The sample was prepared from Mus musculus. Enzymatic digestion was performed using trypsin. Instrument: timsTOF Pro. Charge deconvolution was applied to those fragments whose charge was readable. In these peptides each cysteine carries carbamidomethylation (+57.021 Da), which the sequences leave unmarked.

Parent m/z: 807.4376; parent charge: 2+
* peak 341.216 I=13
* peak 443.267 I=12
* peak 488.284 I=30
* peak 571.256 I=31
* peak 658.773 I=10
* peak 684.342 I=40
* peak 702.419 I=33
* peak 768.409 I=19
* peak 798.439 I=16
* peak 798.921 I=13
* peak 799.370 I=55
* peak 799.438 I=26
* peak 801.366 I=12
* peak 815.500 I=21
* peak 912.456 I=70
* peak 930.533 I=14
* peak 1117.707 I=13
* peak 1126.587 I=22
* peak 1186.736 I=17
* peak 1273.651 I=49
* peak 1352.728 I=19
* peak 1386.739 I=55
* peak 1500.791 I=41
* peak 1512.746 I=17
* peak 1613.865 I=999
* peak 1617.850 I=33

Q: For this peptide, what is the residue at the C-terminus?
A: It is arginine (R).

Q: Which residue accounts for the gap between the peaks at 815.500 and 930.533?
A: Between the peaks lies a gap of 115.033, matching aspartate (D), for which the residue mass is 115.027.

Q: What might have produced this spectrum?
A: LNLFK[hydroxyisobutyryl]LDLHGDSR - fairly confident, 90%

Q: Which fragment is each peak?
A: p at 1613.865; y(8) at 912.456; y(7) at 799.370; y(11) at 1386.739; y(10) at 1273.651; y(12) at 1500.791; y(6) at 684.342; b(5) at 702.419; y(5) at 571.256; b(4) at 488.284; y(9) at 1126.587; b(6) at 815.500; b(11) at 1352.728; p-H2O++ at 798.439; b(7) at 930.533; b(3) at 341.216; p-NH3++ at 798.921

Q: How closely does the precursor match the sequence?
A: Calc. m/z 807.4359, error +2.1 ppm.

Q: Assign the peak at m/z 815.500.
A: Assignment for m/z 815.500: b(6), i.e. the first 6 residues (LNLFKL), charge 1+.